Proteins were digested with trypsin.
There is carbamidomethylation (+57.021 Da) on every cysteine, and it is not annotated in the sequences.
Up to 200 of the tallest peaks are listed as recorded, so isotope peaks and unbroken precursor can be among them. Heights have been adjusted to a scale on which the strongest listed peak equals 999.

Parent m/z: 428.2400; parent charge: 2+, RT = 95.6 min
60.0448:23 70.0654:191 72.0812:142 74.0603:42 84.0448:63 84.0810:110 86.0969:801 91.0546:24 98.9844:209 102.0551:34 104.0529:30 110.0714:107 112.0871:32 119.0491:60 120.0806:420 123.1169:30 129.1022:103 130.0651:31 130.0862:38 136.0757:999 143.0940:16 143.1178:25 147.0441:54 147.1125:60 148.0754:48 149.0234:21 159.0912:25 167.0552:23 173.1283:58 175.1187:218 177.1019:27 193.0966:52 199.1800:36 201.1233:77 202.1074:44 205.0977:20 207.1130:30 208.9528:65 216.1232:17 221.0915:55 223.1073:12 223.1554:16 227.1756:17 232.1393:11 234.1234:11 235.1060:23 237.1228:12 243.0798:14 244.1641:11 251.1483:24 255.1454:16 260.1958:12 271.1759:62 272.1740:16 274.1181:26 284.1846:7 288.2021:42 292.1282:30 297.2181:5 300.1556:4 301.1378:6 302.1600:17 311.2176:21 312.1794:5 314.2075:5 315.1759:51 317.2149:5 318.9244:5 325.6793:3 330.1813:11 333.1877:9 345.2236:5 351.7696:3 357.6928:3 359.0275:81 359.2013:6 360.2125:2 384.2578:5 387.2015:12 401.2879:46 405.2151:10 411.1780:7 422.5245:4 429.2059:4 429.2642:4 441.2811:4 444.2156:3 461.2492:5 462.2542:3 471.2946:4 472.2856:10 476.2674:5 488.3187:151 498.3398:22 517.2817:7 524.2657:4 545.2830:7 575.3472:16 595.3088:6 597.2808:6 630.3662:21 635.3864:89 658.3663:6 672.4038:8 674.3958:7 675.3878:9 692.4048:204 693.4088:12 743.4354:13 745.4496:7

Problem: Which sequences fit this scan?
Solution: YGFSLLR (prob. 99%)

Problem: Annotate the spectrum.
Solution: 60.04 -> immonium S, 86.10 -> immonium L/I, 112.09 -> immonium R-NH3, 120.08 -> immonium F, 136.08 -> immonium Y, 173.13 -> int(SL-CO), 175.12 -> y1+, 177.10 -> int(GF-CO), 193.10 -> a2+, 199.18 -> int(LL-CO), 201.12 -> int(SL), 205.10 -> int(GF), 207.11 -> int(FS-CO), 221.09 -> b2+, 227.18 -> int(LL), 235.11 -> int(FS), 271.18 -> y2-NH3+, 274.12 -> int(GFS-H2O), 288.20 -> y2+, 292.13 -> int(GFS), 314.21 -> int(SLL), 384.26 -> y3-NH3+, 401.29 -> y3+, 405.22 -> int(GFSL), 471.29 -> y4-NH3+, 488.32 -> y4+, 635.39 -> y5+, 674.40 -> y6-H2O+, 675.39 -> y6-NH3+, 692.40 -> y6+, 693.41 -> y6+ M+1

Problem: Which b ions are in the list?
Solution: b2.

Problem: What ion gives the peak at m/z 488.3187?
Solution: The signal at m/z 488.3187 corresponds to y4+, namely the last 4 residues (SLLR), charge 1+.

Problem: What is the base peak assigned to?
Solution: The m/z 136.0757 peak is immonium Y, meaning the immonium ion of tyrosine.